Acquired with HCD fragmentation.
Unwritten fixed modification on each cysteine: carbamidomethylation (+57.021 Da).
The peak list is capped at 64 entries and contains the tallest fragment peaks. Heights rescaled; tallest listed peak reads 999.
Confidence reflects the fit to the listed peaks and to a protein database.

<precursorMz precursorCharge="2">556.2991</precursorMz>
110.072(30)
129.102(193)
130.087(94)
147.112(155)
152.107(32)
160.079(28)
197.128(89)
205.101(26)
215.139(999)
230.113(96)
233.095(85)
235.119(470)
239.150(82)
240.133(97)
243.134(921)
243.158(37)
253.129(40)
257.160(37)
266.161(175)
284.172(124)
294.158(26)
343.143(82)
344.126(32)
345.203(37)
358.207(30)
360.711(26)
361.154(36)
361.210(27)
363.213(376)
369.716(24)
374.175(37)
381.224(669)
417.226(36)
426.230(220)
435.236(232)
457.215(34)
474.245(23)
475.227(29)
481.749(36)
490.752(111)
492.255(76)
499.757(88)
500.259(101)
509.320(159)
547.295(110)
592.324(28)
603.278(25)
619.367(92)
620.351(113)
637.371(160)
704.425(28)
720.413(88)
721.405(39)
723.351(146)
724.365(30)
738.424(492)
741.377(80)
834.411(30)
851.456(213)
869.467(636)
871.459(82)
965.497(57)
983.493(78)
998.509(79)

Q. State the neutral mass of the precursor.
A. The value is 1110.584 Da, the product of (m/z − 1.00728) and 2.

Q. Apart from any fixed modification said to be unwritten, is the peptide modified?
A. No, none.

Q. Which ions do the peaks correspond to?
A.
147.11 → y1
284.17 → y2
381.22 → y3
509.32 → y4
637.37 → y5
738.42 → y6
369.72 → y6++
869.47 → y7
435.24 → y7++
998.51 → y8
499.76 → y8++
243.13 → b2
374.18 → b3
475.23 → b4
603.28 → b5
965.50 → b8
129.10 → y1-H2O
130.09 → y1-NH3
266.16 → y2-H2O
363.21 → y3-H2O
620.35 → y5-NH3
720.41 → y6-H2O
721.41 → y6-NH3
360.71 → y6-H2O++
851.46 → y7-H2O
426.23 → y7-H2O++
490.75 → y8-H2O++
457.22 → b4-H2O
474.25 → b8-H2O++
215.14 → a2
547.30 → precursor-H2O++
205.10 → MT-CO internal
230.11 → TQ internal
233.10 → MT internal
235.12 → PH internal
257.16 → QK internal
343.14 → MTQ-H2O internal
358.21 → TQK internal
361.15 → MTQ internal
110.07 → H immonium
500.26 → y8++ iso1

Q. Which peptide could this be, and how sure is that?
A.
#1 LEMTQKPHK	confident, 99%